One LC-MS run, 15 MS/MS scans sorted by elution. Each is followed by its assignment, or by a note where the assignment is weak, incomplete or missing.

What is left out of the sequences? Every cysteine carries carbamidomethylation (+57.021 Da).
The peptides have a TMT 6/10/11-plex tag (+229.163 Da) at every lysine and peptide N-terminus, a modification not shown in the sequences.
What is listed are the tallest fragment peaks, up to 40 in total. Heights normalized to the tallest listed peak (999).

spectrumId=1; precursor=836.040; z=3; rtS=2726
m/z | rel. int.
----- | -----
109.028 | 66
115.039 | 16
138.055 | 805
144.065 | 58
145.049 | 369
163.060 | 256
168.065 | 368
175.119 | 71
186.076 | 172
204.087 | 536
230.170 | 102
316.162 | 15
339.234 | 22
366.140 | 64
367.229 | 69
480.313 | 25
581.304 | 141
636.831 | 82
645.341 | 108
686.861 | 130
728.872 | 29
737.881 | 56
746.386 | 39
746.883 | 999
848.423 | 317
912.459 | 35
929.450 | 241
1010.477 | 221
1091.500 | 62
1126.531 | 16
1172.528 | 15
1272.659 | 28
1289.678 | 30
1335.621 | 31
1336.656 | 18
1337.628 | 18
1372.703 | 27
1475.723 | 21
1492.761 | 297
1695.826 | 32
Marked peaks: [(138.06, "HexNAc fragment"), (144.07, "HexNAc fragment"), (168.07, "HexNAc-2H2O"), (175.12, "y1"), (186.08, "HexNAc-H2O"), (204.09, "HexNAc"), (230.17, "cleaved tag"), (316.16, "y3-NH3"), (339.23, "a1"), (366.14, "HexHexNAc"), (367.23, "b1"), (480.31, "b2"), (581.30, "y5"), (645.34, "Y0^2"), (746.88, "Y1^2"), (848.42, "Y2^2"), (929.45, "Y3^2"), (1010.48, "Y4^2"), (1091.50, "Y5^2"), (1289.68, "Y0"), (1492.76, "Y1"), (1695.83, "Y2")]
Proposed sequence: HLN[Glycan:HexNAc2Hex5]DTFSAR (good)

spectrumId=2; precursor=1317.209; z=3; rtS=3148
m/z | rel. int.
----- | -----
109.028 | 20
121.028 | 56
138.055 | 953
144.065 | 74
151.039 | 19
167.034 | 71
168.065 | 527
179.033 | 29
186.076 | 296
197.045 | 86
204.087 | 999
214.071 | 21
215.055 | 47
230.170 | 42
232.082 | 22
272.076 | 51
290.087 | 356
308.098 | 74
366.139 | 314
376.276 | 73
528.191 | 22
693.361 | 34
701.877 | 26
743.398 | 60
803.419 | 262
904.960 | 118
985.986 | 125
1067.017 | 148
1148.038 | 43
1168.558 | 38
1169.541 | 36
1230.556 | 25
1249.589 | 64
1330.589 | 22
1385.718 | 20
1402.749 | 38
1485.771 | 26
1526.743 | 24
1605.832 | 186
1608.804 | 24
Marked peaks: -
Proposed sequence: not identified

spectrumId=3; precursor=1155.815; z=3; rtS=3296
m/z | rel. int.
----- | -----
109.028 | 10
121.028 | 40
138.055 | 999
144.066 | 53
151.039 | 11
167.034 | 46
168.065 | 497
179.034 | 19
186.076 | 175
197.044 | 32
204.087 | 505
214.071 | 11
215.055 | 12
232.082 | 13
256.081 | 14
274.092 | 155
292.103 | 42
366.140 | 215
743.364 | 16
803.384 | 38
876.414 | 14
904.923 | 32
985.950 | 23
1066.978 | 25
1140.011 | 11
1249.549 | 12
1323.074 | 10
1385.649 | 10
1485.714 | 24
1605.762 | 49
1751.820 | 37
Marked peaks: -
Proposed sequence: no confident match

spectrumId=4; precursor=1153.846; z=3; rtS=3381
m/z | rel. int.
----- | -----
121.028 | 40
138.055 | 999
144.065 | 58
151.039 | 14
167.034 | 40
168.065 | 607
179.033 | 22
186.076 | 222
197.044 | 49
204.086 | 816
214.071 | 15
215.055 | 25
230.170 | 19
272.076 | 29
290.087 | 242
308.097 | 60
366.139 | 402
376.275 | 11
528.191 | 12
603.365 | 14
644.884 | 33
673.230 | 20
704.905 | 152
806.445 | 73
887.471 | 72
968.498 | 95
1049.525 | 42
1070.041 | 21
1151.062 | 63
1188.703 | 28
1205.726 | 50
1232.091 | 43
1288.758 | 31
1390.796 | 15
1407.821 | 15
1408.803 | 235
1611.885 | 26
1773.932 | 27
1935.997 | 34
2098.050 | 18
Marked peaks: -
Proposed sequence: not identified

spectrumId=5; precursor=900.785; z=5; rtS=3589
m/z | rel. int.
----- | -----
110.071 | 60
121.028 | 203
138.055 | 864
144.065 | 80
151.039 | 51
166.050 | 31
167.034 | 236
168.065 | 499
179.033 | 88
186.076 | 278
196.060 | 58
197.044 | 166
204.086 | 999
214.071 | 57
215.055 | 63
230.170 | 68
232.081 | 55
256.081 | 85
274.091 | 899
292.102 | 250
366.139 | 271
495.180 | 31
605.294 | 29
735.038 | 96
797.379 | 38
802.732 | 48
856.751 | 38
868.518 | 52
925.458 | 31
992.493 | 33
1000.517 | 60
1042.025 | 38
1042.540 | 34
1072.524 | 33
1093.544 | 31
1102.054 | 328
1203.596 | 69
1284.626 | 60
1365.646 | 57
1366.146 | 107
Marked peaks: [(110.07, "H immonium"), (138.06, "HexNAc fragment"), (144.07, "HexNAc fragment"), (168.07, "HexNAc-2H2O"), (186.08, "HexNAc-H2O"), (204.09, "HexNAc"), (230.17, "cleaved tag"), (366.14, "HexHexNAc"), (605.29, "b8^2"), (735.04, "Y1^3"), (802.73, "Y2^3"), (856.75, "Y3^3"), (925.46, "b6"), (1000.52, "Y0^2"), (1072.52, "b7"), (1102.05, "Y1^2"), (1203.60, "Y2^2"), (1284.63, "Y3^2"), (1365.65, "Y4^2"), (1366.15, "Y4^2 isotope")]
Proposed sequence: HTEQAEFHVSDNK carrying about 2499 Da of N-glycan of unsettled composition, taking the precursor as the M+1 isotope peak (good)

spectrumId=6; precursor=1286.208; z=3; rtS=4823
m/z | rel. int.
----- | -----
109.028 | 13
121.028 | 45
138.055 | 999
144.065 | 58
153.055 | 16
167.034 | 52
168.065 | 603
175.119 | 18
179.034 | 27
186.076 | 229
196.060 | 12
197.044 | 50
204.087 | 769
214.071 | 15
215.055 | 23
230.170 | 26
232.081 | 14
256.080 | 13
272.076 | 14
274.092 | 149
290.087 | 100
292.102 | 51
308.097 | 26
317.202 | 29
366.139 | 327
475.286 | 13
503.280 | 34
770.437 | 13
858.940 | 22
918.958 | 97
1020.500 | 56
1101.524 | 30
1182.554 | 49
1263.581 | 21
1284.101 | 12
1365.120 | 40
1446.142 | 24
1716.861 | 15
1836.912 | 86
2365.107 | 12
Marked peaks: [(138.06, "HexNAc fragment"), (144.07, "HexNAc fragment"), (168.07, "HexNAc-2H2O"), (175.12, "y1"), (186.08, "HexNAc-H2O"), (204.09, "HexNAc"), (230.17, "cleaved tag"), (274.09, "NeuAc-H2O"), (290.09, "NeuGc-H2O"), (292.10, "NeuAc"), (308.10, "NeuGc"), (317.20, "b1"), (366.14, "HexHexNAc"), (475.29, "a2"), (503.28, "b2"), (770.44, "b5"), (918.96, "Y1^2"), (1020.50, "Y2^2"), (1101.52, "b8"), (1182.55, "Y4^2"), (1263.58, "Y5^2"), (1836.91, "Y1")]
Proposed sequence: SWPAVGN[Glycan:HexNAc4Hex5NeuAc1NeuGc1]CSSAIR via the M+2 peak (good)

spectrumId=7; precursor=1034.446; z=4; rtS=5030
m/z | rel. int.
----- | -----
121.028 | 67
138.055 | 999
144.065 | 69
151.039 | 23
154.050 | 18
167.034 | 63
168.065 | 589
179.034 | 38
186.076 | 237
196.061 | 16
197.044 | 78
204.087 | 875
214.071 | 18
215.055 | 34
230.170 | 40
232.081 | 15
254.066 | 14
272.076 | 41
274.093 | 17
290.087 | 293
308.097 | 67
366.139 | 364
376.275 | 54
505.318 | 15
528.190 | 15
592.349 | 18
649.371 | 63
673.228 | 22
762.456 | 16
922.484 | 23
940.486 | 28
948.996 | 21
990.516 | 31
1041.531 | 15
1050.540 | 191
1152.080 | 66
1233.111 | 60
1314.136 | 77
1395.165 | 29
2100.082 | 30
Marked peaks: [(138.06, "HexNAc fragment"), (144.07, "HexNAc fragment"), (168.07, "HexNAc-2H2O"), (186.08, "HexNAc-H2O"), (204.09, "HexNAc"), (230.17, "cleaved tag"), (290.09, "NeuGc-H2O"), (308.10, "NeuGc"), (366.14, "HexHexNAc"), (376.28, "y1"), (505.32, "y2"), (528.19, "Hex2HexNAc"), (592.35, "y3"), (649.37, "y4"), (762.46, "y5"), (922.48, "y6"), (949.00, "Y0^2"), (1050.54, "Y1^2"), (1152.08, "Y2^2"), (1233.11, "Y3^2"), (1314.14, "Y4^2"), (1395.17, "Y5^2"), (2100.08, "Y1")]
Proposed sequence: N[Glycan:HexNAc4Hex5NeuGc2]SSLCALCIGSEK via the M+1 peak (good)

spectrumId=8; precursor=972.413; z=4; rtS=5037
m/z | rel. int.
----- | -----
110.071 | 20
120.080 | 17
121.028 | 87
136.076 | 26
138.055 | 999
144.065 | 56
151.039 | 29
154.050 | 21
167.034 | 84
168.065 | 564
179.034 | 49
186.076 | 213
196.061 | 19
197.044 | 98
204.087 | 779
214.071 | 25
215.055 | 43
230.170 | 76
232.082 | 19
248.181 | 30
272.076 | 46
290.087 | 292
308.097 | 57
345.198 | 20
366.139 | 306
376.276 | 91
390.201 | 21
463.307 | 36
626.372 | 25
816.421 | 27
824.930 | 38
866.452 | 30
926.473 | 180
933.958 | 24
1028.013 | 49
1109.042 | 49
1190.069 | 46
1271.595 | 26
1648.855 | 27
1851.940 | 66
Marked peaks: [(120.08, "F immonium"), (136.08, "Y immonium"), (138.06, "HexNAc fragment"), (144.07, "HexNAc fragment"), (168.07, "HexNAc-2H2O"), (186.08, "HexNAc-H2O"), (204.09, "HexNAc"), (230.17, "cleaved tag"), (290.09, "NeuGc-H2O"), (308.10, "NeuGc"), (366.14, "HexHexNAc"), (376.28, "y1"), (390.20, "b1"), (824.93, "Y0^2"), (866.45, "y5-NH3"), (926.47, "Y1^2"), (1028.01, "Y2^2"), (1109.04, "Y3^2"), (1190.07, "Y4^2"), (1648.86, "Y0"), (1851.94, "Y1")]
Proposed sequence: CVYN[Glycan:HexNAc4Hex5NeuGc2]CSFIK via the M+1 peak (good)

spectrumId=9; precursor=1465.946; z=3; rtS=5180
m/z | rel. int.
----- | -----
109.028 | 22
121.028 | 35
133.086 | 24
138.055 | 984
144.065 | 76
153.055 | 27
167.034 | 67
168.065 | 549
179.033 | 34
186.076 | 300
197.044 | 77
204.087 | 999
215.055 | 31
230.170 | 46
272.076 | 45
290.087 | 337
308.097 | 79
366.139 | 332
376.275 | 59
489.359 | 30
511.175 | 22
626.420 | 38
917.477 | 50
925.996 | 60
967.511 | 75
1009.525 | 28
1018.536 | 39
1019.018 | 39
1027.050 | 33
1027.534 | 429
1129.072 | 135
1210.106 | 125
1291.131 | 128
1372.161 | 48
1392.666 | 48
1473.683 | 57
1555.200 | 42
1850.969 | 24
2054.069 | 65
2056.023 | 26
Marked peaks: [(138.06, "HexNAc fragment"), (144.07, "HexNAc fragment"), (168.07, "HexNAc-2H2O"), (186.08, "HexNAc-H2O"), (204.09, "HexNAc"), (230.17, "cleaved tag"), (290.09, "NeuGc-H2O"), (308.10, "NeuGc"), (366.14, "HexHexNAc"), (376.28, "y1"), (489.36, "y2"), (626.42, "y3"), (926.00, "Y0^2"), (1027.53, "Y1^2"), (1129.07, "Y2^2"), (1210.11, "Y3^2"), (1291.13, "Y4^2"), (1372.16, "Y5^2"), (1850.97, "Y0"), (2054.07, "Y1")]
Proposed sequence: NENFN[Glycan:HexNAc4Hex5NeuGc3]FTEHLK via the M+1 peak (good)

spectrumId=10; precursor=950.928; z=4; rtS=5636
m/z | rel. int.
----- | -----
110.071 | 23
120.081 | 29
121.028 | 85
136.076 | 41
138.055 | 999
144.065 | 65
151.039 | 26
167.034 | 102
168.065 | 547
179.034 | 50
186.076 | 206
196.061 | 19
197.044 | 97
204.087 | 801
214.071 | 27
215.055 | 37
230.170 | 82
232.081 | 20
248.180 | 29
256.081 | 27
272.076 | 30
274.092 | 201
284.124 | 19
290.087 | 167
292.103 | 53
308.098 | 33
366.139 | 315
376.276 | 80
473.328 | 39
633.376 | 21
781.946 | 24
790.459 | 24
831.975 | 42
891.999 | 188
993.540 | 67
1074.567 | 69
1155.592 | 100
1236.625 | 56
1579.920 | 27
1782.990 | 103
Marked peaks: [(120.08, "F immonium"), (138.06, "HexNAc fragment"), (144.07, "HexNAc fragment"), (168.07, "HexNAc-2H2O"), (186.08, "HexNAc-H2O"), (204.09, "HexNAc"), (230.17, "cleaved tag"), (274.09, "NeuAc-H2O"), (290.09, "NeuGc-H2O"), (292.10, "NeuAc"), (308.10, "NeuGc"), (366.14, "HexHexNAc"), (376.28, "y1"), (633.38, "y3"), (790.46, "Y0^2"), (892.00, "Y1^2"), (993.54, "Y2^2"), (1074.57, "Y3^2"), (1155.59, "Y4^2"), (1236.63, "Y5^2"), (1579.92, "Y0"), (1782.99, "Y1")]
Proposed sequence: FN[Glycan:HexNAc4Hex5NeuAc1NeuGc1]LTEIQEK (good)

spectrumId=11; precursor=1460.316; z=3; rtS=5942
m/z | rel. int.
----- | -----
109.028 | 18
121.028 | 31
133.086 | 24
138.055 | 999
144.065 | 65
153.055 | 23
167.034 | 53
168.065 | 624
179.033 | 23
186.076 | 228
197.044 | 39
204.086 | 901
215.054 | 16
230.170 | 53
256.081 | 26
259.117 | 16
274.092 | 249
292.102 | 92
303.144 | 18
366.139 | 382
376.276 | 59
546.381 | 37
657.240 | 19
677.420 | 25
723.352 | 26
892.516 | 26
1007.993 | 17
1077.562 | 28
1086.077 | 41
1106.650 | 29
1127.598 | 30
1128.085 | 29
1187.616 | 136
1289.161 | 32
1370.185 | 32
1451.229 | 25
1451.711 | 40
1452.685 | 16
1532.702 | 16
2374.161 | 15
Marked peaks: [(138.06, "HexNAc fragment"), (144.07, "HexNAc fragment"), (168.07, "HexNAc-2H2O"), (186.08, "HexNAc-H2O"), (204.09, "HexNAc"), (230.17, "cleaved tag"), (274.09, "NeuAc-H2O"), (292.10, "NeuAc"), (366.14, "HexHexNAc"), (376.28, "y1"), (546.38, "y3"), (657.24, "HexHexNAcNeuAc"), (677.42, "y4"), (723.35, "b4"), (892.52, "y6"), (1086.08, "Y0^2"), (1106.65, "y8"), (1187.62, "Y1^2"), (1289.16, "Y2^2"), (1370.19, "Y3^2"), (1451.23, "Y4^2")]
Proposed sequence: SNYELNDTLSQMGIK with an N-glycan of about 2206 Da, composition not settled, taking the precursor as the M+2 isotope peak (good)

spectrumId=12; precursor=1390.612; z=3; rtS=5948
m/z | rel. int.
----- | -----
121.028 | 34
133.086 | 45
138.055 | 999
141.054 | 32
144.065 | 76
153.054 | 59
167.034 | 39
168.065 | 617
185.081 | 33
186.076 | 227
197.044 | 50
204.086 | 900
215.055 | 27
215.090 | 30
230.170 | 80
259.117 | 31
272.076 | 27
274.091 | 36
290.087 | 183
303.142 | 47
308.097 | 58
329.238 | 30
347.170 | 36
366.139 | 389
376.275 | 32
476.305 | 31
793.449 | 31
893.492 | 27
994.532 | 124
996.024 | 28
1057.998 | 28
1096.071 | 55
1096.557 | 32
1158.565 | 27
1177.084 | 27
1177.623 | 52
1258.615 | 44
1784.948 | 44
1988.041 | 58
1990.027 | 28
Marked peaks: -
Proposed sequence: no reliable match

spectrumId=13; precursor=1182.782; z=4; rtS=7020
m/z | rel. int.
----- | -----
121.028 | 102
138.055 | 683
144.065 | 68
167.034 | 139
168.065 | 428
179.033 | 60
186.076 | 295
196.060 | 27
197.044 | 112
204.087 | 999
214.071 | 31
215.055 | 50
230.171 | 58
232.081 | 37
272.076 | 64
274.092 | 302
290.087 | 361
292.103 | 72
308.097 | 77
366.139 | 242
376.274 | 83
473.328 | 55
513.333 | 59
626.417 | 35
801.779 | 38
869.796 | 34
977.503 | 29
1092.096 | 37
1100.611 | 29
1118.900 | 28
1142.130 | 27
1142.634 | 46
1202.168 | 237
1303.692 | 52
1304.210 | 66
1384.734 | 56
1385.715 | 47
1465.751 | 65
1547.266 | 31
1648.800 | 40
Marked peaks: [(138.06, "HexNAc fragment"), (144.07, "HexNAc fragment"), (168.07, "HexNAc-2H2O"), (186.08, "HexNAc-H2O"), (204.09, "HexNAc"), (230.17, "cleaved tag"), (274.09, "NeuAc-H2O"), (290.09, "NeuGc-H2O"), (292.10, "NeuAc"), (308.10, "NeuGc"), (366.14, "HexHexNAc"), (376.27, "y1"), (513.33, "y2"), (626.42, "y3"), (801.78, "Y1^3"), (977.50, "Y4^3"), (1100.61, "Y0^2"), (1202.17, "Y1^2"), (1303.69, "Y2^2"), (1384.73, "Y3^2"), (1465.75, "Y4^2")]
Proposed sequence: GLGFN[Glycan:HexNAc4Hex5NeuAc1NeuGc2]LTELAEAEIHK (good)

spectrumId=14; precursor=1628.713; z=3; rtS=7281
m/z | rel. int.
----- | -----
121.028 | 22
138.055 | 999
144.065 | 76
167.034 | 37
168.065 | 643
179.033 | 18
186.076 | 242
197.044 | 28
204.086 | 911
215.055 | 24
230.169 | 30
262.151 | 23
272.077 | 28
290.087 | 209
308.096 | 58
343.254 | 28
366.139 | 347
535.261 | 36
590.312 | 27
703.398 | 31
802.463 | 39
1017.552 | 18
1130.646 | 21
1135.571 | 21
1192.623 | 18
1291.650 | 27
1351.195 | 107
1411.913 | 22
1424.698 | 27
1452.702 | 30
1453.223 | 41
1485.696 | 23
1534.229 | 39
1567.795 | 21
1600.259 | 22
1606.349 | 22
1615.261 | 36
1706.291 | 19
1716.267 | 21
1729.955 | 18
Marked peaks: [(138.06, "HexNAc fragment"), (144.07, "HexNAc fragment"), (168.07, "HexNAc-2H2O"), (186.08, "HexNAc-H2O"), (204.09, "HexNAc"), (230.17, "cleaved tag"), (262.15, "y2"), (343.25, "b1"), (366.14, "HexHexNAc"), (535.26, "y4"), (590.31, "b3"), (703.40, "b4"), (802.46, "b5"), (1017.55, "b7"), (1130.65, "b8"), (1351.20, "Y1^2"), (1452.70, "Y2^2")]
Proposed sequence: LSCLVTNLASYDGLNISWSR, glycosylated (about 2385 Da of glycan, composition uncertain), taking the precursor as the M+1 isotope peak (good)

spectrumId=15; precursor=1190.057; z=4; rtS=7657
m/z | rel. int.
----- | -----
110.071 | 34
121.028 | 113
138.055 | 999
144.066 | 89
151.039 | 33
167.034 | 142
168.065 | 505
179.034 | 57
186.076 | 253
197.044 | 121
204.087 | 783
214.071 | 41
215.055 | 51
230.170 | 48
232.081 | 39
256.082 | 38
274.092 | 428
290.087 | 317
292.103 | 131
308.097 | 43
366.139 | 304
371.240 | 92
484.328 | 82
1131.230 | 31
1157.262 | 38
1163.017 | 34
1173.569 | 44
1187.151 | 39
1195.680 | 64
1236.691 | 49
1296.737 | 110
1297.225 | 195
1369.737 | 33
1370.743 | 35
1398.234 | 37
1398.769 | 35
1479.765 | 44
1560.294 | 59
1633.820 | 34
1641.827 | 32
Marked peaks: -
Proposed sequence: unidentified

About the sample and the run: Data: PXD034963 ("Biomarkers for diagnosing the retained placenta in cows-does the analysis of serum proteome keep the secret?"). Sampled organism(s): Bos taurus. The sample: material: serum; time: 12-24 h after calving; mixed groups: retained placenta and physiologic puerperium samples plus pooled internal standard. Cleaved with trypsin. For these measurements the instrument was Q Exactive.